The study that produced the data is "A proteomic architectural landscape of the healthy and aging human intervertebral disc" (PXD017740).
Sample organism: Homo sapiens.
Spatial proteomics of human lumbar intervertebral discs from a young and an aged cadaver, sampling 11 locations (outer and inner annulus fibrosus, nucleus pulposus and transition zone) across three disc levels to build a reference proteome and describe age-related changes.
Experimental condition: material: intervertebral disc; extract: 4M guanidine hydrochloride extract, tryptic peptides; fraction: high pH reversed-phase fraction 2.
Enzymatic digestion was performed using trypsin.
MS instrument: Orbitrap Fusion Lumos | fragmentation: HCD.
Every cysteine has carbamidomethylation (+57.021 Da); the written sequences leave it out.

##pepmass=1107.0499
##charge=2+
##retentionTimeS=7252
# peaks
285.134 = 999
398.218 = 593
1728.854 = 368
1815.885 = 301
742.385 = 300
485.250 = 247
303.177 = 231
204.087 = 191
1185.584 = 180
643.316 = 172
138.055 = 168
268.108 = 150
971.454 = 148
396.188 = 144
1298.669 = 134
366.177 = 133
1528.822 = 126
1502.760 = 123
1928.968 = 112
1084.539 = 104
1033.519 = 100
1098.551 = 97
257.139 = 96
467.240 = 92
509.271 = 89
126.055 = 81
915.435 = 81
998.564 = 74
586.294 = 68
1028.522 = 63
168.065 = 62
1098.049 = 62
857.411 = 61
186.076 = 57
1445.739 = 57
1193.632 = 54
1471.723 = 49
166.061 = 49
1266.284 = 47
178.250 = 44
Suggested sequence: FHISPEGFLTINDVGPADAGR
Posterior probability: 99%
Mods: none | Molecular formula: C99H149N27O31 | Calculated mass: 2212.0913 Da | Matched intensity: 77% | Protein: Peroxidasin homolog (PXDN, Q92626) | Residues: 571-591 | Taxon: Homo sapiens | Observed mass: 2212.085 Da | Residues whose order the peaks leave open: P5-E6, P16-D18, A19-R21
Peaks accounted for: b2 = 285.134 | b3 = 398.218 | y17 = 1728.854 | y18 = 1815.885 | y8 = 742.385 | b4 = 485.250 | y3 = 303.177 | y12 = 1185.584 | y7 = 643.316 | y10 = 971.454 | y13 = 1298.669 | y15 = 1502.760 | y19 = 1928.968 | y11 = 1084.539 | y20 2+ = 1033.519 | precursor-H2O 2+ 13C = 1098.551 | a2 = 257.139 | b4-H2O = 467.240 | b8 = 915.435 | y6 = 586.294 | b9 = 1028.522 | precursor-H2O 2+ = 1098.049 | y9 = 857.411 | y14 = 1445.739 | b13 = 1471.723